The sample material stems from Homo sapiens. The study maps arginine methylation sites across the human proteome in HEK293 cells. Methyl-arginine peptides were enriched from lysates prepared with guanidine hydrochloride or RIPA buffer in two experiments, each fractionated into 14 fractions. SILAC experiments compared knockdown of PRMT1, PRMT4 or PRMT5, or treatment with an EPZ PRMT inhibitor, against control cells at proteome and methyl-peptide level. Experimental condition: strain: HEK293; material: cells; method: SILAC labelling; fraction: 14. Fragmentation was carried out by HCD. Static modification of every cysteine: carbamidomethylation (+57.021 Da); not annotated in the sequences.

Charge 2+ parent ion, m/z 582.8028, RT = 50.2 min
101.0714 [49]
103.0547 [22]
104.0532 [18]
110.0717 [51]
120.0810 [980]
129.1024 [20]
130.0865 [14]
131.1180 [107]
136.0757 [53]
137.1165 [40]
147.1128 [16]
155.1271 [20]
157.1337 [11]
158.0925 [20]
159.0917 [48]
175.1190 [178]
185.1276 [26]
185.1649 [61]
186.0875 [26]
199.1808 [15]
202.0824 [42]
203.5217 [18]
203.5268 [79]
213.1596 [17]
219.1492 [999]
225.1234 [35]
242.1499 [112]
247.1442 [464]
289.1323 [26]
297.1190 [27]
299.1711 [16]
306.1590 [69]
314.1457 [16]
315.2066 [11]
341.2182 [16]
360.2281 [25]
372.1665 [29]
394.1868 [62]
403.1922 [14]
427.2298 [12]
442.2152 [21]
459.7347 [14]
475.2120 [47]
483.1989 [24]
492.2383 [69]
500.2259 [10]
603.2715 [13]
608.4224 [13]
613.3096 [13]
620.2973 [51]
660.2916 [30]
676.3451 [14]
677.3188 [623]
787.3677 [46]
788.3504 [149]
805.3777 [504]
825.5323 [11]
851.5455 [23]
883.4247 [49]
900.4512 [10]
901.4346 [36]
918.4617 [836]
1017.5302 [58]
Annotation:
imm(Q): 101.0714
imm(M): 104.0532
imm(F): 120.0810
y1-NH3: 158.0925
imm(W): 159.0917
y1: 175.1190
int VL-CO: 185.1649
int QG: 186.0875
int VL: 213.1596
a2: 219.1492
int LQ: 242.1499
b2: 247.1442
y2-NH3: 289.1323
int LQG: 299.1711
y2: 306.1590
int QGQ: 314.1457
int VLQ: 341.2182
b3: 360.2281
int GQW: 372.1665
y6 2+: 403.1922
int LQGQ: 427.2298
y7 2+: 459.7347
y3-NH3: 475.2120
y3: 492.2383
int QGQW: 500.2259
y4-NH3: 603.2715
y4: 620.2973
y5-NH3: 660.2916
y5: 677.3188
y6-NH3: 788.3504
y6: 805.3777
y7-NH3: 901.4346
y7: 918.4617
y8: 1017.5302
Call: FVLQGQWMR [high, 99%]
Modified residues: none; Theoretical neutral mass: 1163.5910 Da; Backbone bonds with an ion: 8 of 8; Taxon: Homo sapiens; Order not shown by the fragments: none